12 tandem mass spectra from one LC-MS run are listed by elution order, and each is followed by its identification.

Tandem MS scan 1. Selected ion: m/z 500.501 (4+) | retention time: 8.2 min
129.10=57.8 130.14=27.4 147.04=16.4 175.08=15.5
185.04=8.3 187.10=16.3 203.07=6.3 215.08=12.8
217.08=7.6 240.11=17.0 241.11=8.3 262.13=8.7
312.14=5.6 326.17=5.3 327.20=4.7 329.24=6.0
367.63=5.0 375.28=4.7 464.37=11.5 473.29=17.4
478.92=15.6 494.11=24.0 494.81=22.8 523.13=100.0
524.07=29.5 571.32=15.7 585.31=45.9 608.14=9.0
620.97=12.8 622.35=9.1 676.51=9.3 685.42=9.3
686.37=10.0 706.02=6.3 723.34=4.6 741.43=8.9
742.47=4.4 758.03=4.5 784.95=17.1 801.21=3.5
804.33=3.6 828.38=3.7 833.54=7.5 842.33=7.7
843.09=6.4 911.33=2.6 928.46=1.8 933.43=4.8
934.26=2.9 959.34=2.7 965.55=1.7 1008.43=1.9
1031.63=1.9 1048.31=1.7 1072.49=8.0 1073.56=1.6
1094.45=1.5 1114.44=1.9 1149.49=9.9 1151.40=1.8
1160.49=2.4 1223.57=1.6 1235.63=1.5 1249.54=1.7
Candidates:
1. ITTDSASTKETNNIPNHR (prob. 0.99)
PTMs: none
Theoretical neutral mass: 1997.9766 Da
Bond coverage: 12 of 17
From protein: Pleckstrin homology domain containing, family A member 5 (Plekha5, E9Q6H8)
Matched peaks:
523.13	y4
524.07	y4+i
494.81	y13³⁺
784.95	y14²⁺
187.10	a2
571.32	b6-H2O
175.08	y1
215.08	b2
676.51	b7
741.43	y13²⁺
262.13	y4²⁺
842.33	y15²⁺
833.54	y15-H2O²⁺
706.02	y12²⁺
312.14	y2
965.55	y8
1249.54	b12
1094.45	y9

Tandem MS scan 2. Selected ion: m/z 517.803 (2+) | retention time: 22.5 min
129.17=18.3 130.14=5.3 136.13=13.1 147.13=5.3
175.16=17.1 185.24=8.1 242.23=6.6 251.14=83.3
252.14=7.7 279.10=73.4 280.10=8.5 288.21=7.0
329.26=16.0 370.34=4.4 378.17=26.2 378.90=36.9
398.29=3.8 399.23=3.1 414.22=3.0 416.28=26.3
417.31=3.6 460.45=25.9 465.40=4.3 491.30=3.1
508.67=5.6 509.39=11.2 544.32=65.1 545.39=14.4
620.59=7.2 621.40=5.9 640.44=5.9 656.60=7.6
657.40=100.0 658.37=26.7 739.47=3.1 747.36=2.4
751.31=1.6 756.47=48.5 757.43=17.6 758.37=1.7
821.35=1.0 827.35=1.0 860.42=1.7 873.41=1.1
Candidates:
1. DYVLKQIR (prob. 0.99)
PTMs: none
Theoretical neutral mass: 1033.5920 Da
Bond coverage: 7 of 7
From protein: Acetyl-CoA carboxylase 1 (Acaca, Q5SWU9)
Matched peaks:
657.40	y5
251.14	a2
279.10	b2
544.32	y4
756.47	y6
378.90	y6²⁺
658.37	y5+i
416.28	y3
378.17	b3
460.45	y7²⁺
757.43	y6+i
175.16	y1
329.26	y5²⁺
545.39	y4+i
136.13	imm Y
288.21	y2
640.44	y5-NH3
398.29	y3-H2O
417.31	y3+i
491.30	b4
739.47	y6-NH3
747.36	b6
860.42	b7

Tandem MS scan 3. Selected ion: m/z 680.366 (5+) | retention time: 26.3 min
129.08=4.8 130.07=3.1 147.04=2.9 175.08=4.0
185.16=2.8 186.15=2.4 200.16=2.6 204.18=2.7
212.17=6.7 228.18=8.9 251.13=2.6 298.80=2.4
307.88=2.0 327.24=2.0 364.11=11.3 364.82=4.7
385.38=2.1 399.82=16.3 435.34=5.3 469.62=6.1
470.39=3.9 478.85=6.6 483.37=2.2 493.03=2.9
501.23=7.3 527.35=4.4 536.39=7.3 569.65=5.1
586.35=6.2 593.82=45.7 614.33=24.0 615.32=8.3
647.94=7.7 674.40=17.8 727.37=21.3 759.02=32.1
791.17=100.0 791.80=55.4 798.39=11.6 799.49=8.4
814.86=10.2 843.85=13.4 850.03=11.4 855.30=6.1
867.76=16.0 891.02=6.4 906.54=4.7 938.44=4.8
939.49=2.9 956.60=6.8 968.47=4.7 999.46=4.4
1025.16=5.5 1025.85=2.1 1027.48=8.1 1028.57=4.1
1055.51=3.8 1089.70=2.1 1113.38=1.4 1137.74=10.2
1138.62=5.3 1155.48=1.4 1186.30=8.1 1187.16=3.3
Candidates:
1. RGAESILAASAPPQHQERPGAVAIGSVRGQTTGK (prob. 0.90)
PTMs: none
Theoretical neutral mass: 3396.7974 Da
Bond coverage: 11 of 33
From protein: Ataxin-2-like protein (Atxn2l, Q7TQH0)
Matched peaks:
791.17	y23³⁺
759.02	y22³⁺
614.33	b6
727.37	b7
399.82	b8²⁺
867.76	y26³⁺
843.85	y25³⁺
798.39	b8
364.11	b7²⁺
814.86	y24³⁺
1137.74	y22²⁺
615.32	b6+i
1027.48	b11 or b20²⁺
1186.30	y23²⁺
501.23	b5
478.85	b10²⁺
586.35	a6
1025.16	y20²⁺
435.34	b9²⁺
938.44	b10-H2O
147.04	y1
204.18	y2
251.13	b5²⁺

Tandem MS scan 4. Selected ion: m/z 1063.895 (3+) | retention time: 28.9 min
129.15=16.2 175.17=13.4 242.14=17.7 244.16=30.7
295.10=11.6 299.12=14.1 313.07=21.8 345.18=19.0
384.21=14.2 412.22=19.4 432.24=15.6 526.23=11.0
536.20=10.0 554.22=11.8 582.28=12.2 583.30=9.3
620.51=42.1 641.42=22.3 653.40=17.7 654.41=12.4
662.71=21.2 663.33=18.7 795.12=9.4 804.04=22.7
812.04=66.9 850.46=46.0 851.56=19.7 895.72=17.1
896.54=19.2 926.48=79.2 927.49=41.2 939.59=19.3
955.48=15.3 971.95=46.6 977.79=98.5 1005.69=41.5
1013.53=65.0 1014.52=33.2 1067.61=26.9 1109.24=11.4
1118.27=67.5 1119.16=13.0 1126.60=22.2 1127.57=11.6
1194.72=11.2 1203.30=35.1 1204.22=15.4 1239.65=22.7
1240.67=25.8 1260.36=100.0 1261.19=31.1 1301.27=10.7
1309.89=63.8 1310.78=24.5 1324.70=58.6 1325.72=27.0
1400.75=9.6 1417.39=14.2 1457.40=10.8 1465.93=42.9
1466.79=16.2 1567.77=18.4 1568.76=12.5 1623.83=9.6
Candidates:
1. ASTPSQVNGITGAKSPAPSNPTLSPSTPAKTPK (prob. 0.99)
PTMs: none
Theoretical neutral mass: 3188.6677 Da
Bond coverage: 16 of 32
From protein: Myb-binding protein 1A (Mybbp1a, Q7TPV4)
Matched peaks:
1260.36	y26²⁺
977.79	y30³⁺
926.48	y9
1118.27	y23²⁺
812.04	y16²⁺
1013.53	y10
1309.89	y27²⁺
1324.70	y13
1465.93	y30²⁺
927.49	y9+i
1203.30	y25²⁺
1014.52	y10+i
244.16	y2
1325.72	y13+i
1067.61	y22²⁺
641.42	y6
1126.60	y11
939.59	y19²⁺
345.18	y3
1567.77	b17
242.14	b3-H2O
129.15	y1-H2O
955.48	b10
1417.39	y29²⁺
1568.76	b17+i
554.22	b6-H2O
1127.57	y11+i
1109.24	y23-H2O²⁺
526.23	y5-H2O

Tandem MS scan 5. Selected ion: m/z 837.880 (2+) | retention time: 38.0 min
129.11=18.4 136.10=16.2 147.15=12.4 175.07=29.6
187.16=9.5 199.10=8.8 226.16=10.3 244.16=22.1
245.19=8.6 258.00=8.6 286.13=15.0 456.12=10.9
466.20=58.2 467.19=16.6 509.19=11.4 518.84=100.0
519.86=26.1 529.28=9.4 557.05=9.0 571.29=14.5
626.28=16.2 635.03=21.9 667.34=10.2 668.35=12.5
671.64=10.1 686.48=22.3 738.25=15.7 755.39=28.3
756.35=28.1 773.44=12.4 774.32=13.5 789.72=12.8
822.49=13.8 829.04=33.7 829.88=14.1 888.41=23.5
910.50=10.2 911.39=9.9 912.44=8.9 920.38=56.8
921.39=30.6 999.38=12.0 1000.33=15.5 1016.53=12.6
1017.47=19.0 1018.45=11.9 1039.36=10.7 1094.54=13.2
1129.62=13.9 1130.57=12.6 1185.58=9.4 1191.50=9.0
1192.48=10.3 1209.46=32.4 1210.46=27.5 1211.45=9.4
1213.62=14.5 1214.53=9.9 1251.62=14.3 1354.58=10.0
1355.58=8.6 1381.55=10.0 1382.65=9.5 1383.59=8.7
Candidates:
1. SSEYGDLRWDYQR (prob. 0.99)
PTMs: none
Theoretical neutral mass: 1673.7434 Da
Bond coverage: 4 of 12
From protein: Serine/threonine-protein kinase PAK 5 (Pak5, Q8C015)
Matched peaks:
518.84	y7²⁺
466.20	y3
829.04	precursor-H2O²⁺
1209.46	b10
175.07	b2 or y1
1210.46	b10+i
686.48	y10²⁺
136.10	imm Y
286.13	y2-NH3 or b3-H2O
1094.54	b9
147.15	a2
1192.48	b10-NH3
1354.58	b11-H2O or y10-NH3
1191.50	b10-H2O or y9-NH3

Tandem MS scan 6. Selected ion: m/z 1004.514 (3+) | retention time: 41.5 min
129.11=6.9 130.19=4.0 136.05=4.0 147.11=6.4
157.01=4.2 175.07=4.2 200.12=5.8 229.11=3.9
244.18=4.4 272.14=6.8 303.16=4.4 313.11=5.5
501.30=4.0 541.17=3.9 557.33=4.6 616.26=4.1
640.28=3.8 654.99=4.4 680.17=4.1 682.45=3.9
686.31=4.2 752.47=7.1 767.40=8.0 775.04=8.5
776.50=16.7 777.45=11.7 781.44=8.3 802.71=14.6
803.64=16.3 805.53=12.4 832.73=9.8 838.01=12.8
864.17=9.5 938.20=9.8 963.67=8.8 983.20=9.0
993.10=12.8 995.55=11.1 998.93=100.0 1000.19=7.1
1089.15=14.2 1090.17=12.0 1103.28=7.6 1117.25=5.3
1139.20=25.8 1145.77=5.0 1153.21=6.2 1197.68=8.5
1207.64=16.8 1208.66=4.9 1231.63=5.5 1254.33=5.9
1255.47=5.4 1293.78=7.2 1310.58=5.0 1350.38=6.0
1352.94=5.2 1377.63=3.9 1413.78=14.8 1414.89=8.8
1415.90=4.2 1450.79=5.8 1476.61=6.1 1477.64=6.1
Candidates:
1. QAILGDHPSSFRHDGYGSHGPLLPLPSR (prob. 0.90)
PTMs: none
Theoretical neutral mass: 3010.5162 Da
Bond coverage: 9 of 27
From protein: Heterogeneous nuclear ribonucleoprotein L-like (Hnrnpll, Q921F4)
Matched peaks:
998.93	precursor-H2O³⁺
1139.20	y21²⁺
1207.64	y22²⁺
838.01	y23-H2O³⁺
805.53	y22³⁺
938.20	y26³⁺
963.67	b18²⁺
781.44	b14²⁺
1293.78	y24²⁺
1350.38	y25²⁺
200.12	b2
1450.79	y14
313.11	b3
244.18	y2-H2O
175.07	y1
136.05	imm Y
682.45	y6

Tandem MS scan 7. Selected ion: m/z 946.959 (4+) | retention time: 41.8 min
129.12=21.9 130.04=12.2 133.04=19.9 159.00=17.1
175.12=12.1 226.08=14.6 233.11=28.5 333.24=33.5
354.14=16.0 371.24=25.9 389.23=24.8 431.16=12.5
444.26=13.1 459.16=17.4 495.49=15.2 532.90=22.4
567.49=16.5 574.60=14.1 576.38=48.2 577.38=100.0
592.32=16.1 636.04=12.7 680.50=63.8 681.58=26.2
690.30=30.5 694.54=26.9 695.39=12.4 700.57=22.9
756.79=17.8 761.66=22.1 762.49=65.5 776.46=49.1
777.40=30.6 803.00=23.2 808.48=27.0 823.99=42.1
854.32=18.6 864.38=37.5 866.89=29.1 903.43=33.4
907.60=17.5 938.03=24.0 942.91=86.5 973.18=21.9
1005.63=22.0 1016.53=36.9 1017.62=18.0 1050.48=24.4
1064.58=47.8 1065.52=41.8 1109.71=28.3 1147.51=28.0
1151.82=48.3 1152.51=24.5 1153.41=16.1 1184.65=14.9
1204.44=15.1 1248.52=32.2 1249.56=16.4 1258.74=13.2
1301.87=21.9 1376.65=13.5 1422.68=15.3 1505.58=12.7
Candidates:
1. YSAHSSHVTNVSFTHNDSHLISTGGKDMSIIQWK (prob. 0.90)
PTMs: none
Theoretical neutral mass: 3783.8064 Da
Bond coverage: 7 of 33
From protein: Echinoderm microtubule-associated protein-like 4 (Eml4, Q3UMY5)
Matched peaks:
1151.82	b32³⁺
333.24	y2
233.11	b2-H2O
1109.71	y30³⁺
973.18	y26³⁺
1301.87	y23²⁺
129.12	y1-H2O
907.60	y16²⁺
459.16	b4
159.00	imm W
592.32	b11²⁺
1184.65	y21²⁺
444.26	y3-NH3
636.04	b12²⁺
431.16	a4

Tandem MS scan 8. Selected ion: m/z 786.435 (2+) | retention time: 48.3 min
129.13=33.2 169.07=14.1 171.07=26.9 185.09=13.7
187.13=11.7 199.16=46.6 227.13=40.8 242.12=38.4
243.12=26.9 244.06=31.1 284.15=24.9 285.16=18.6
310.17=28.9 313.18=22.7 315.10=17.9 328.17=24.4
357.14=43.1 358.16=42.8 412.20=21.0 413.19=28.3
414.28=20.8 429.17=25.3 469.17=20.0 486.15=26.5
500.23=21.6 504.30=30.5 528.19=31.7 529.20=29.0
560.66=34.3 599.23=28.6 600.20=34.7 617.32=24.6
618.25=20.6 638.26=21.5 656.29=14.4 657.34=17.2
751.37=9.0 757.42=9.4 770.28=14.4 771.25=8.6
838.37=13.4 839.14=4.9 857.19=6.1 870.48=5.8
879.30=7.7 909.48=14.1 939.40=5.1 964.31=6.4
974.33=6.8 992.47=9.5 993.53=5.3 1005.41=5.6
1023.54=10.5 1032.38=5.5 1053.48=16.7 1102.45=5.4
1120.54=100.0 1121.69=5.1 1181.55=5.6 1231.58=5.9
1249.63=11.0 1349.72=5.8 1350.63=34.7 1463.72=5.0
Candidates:
1. ENM(ox)KAVLIGMKPPK (prob. 0.85)
PTMs: oxidation on M3
Theoretical neutral mass: 1570.8575 Da
Bond coverage: 7 of 13
Matched peaks:
227.13	b2-NH3 or y2-NH3
600.20	y5
129.13	y1-H2O
244.06	y2 or b2
469.17	y4
657.34	y6
1053.48	y10
770.28	y7
771.25	y7+i
1231.58	b11
1181.55	y11

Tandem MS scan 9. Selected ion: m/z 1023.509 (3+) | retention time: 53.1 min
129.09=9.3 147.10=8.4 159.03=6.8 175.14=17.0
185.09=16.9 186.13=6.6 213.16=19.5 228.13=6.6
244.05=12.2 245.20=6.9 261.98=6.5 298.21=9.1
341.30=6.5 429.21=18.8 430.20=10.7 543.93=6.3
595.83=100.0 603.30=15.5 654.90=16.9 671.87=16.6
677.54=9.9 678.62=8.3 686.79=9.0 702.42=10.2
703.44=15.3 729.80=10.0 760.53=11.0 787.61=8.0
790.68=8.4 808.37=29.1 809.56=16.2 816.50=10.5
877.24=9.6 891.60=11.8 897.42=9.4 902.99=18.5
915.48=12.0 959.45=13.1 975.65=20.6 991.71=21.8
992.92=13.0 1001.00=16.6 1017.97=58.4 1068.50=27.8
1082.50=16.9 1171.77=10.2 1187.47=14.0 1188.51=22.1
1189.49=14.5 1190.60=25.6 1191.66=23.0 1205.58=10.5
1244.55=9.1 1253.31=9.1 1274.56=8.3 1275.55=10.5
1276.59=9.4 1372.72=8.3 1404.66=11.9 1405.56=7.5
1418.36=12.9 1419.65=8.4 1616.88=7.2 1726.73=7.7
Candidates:
1. FVDTPRHVEVQVFGDHHGNAVYLFER (prob. 0.90)
PTMs: none
Theoretical neutral mass: 3067.5053 Da
Bond coverage: 9 of 25
From protein: Methylcrotonoyl-CoA carboxylase subunit alpha, mitochondrial (Mccc1, Q99MR8)
Matched peaks:
808.37	y6-H2O
1068.50	y9
1188.51	y10-NH3
175.14	y1
654.90	b11²⁺
1001.00	b17²⁺
671.87	y11²⁺
809.56	y6-H2O+i
603.30	y10²⁺
1189.49	y10-NH3+i
1205.58	y10
1171.77	b21²⁺
897.42	y7
1253.31	b22²⁺
686.79	b18³⁺
1726.73	b15

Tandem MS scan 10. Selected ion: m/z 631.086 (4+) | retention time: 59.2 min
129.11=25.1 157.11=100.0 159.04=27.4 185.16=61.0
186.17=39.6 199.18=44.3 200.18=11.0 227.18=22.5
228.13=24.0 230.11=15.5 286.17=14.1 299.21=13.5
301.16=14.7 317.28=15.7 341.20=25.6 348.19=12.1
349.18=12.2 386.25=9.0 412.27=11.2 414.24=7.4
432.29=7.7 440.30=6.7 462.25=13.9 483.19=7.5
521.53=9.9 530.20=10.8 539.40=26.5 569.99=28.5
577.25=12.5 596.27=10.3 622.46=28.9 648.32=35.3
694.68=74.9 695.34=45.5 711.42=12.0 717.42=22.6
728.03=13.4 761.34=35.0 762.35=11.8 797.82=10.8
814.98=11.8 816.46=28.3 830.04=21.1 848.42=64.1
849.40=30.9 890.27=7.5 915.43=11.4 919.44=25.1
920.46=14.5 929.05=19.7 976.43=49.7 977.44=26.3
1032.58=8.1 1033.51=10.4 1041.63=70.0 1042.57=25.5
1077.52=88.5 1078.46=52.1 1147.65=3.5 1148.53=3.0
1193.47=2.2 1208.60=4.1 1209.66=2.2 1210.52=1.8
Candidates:
1. ILNVPQDLYEKGYVKDVDDGLK (prob. 0.90)
PTMs: none
Theoretical neutral mass: 2520.3112 Da
Bond coverage: 9 of 21
From protein: Acetyl-CoA carboxylase 1 (Acaca, Q5SWU9)
Matched peaks:
694.68	y18³⁺
1041.63	y18²⁺
199.18	a2
648.32	b11-H2O²⁺ or b6-NH3
761.34	y7
159.04	y3²⁺
341.20	b3
129.11	y1-H2O
227.18	b2
929.05	y16²⁺
317.28	y3
299.21	y3-H2O
728.03	y19³⁺
814.98	y14²⁺
762.35	y7+i
412.27	a4
530.20	y5-NH3
1032.58	y18-H2O²⁺
432.29	y4
414.24	y4-H2O
440.30	b4
1208.60	y11
1209.66	y11+i

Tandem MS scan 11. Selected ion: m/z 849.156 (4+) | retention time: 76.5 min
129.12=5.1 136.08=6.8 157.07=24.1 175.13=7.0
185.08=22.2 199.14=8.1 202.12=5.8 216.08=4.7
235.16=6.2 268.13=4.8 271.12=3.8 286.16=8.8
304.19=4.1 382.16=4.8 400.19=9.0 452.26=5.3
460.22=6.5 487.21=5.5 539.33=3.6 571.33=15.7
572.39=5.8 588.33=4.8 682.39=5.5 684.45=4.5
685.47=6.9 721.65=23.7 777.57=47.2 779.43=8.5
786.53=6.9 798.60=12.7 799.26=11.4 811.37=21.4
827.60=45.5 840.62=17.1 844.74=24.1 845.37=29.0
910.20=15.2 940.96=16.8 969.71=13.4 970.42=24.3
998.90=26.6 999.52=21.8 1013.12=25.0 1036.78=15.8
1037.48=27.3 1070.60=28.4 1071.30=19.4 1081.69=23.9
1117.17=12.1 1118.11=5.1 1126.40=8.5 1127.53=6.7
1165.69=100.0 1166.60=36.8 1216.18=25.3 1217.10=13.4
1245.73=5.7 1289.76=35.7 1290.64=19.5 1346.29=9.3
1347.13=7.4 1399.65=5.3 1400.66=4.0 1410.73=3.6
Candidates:
1. SPTNSSEIFTPAHEENVRFIYEAWQGVER (prob. 0.99)
PTMs: none
Theoretical neutral mass: 3392.6062 Da
Bond coverage: 18 of 28
From protein: Mapk-regulated corepressor-interacting protein 1 (Mcrip1, Q3UGS4)
Matched peaks:
1165.69	y19²⁺
777.57	y19³⁺ or y12²⁺
1289.76	y21²⁺
845.37	y7
1070.60	y27³⁺
998.90	b18²⁺ or y25³⁺
1216.18	y20²⁺
1013.12	y16²⁺
157.07	a2 or y1-H2O
1081.69	y17²⁺
721.65	y17³⁺
185.08	b2
811.37	y20³⁺
940.96	y23³⁺
571.33	y5-NH3
1117.17	y18²⁺
799.26	b8-NH3
1346.29	y22²⁺
400.19	b4
286.16	b3
175.13	y1
136.08	imm Y
460.22	y4
202.12	y3²⁺
572.39	y5-NH3+i
487.21	b5
588.33	y5
268.13	b3-H2O
382.16	b4-H2O
304.19	y2
1410.73	y23²⁺

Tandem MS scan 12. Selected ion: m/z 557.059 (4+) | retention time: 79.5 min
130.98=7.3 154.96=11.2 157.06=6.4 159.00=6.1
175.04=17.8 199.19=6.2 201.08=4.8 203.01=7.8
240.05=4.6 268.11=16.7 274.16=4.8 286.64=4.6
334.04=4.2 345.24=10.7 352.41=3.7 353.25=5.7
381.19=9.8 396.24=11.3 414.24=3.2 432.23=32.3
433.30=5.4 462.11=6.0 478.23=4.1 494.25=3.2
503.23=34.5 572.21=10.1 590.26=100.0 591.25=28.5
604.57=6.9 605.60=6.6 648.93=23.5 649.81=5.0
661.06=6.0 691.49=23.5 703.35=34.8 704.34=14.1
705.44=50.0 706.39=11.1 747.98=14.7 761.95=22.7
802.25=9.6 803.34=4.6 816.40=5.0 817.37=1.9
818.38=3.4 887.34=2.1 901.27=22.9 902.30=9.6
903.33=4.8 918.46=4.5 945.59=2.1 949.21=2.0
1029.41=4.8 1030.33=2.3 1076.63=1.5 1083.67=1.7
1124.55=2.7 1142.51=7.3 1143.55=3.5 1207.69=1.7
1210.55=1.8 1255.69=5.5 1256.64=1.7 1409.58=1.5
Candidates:
1. SDMMSHLVKIPGIIISASAVR (prob. 0.99)
PTMs: none
Theoretical neutral mass: 2224.2072 Da
Bond coverage: 15 of 20
From protein: DNA replication licensing factor MCM5 (Mcm5, P49718)
Matched peaks:
590.26	y6
705.44	b13²⁺
703.35	y7
503.23	y5
432.23	y4
591.25	y6+i
648.93	b12²⁺
901.27	b8
761.95	b14²⁺
175.04	y1
704.34	y7+i
345.24	y3 or b6²⁺
572.21	b10²⁺ or y6-H2O
902.30	b8+i
802.25	b7
203.01	b2
1142.51	b10
157.06	y1-H2O
433.30	y4+i
816.40	y8
274.16	y2
1029.41	b9
803.34	b7+i
334.04	b3
1143.55	b10+i
818.38	b15²⁺
414.24	y4-H2O
494.25	y10²⁺
1124.55	b10-H2O
1030.33	b9+i
817.37	y8+i
1083.67	y11
1409.58	b13

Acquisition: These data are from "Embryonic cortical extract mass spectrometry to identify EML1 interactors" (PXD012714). The sample was taken from Mus musculus. The sample: strain: Swiss; material: embryonic cerebral cortex lysate; time: embryonic day 13.5; extract: Strep-Tactin pull-down, on-bead tryptic digest. The digesting enzyme was trypsin. Fragmentation: HCD; instrument: Orbitrap Fusion. The fragment scans are low resolution (about ±0.5 m/z).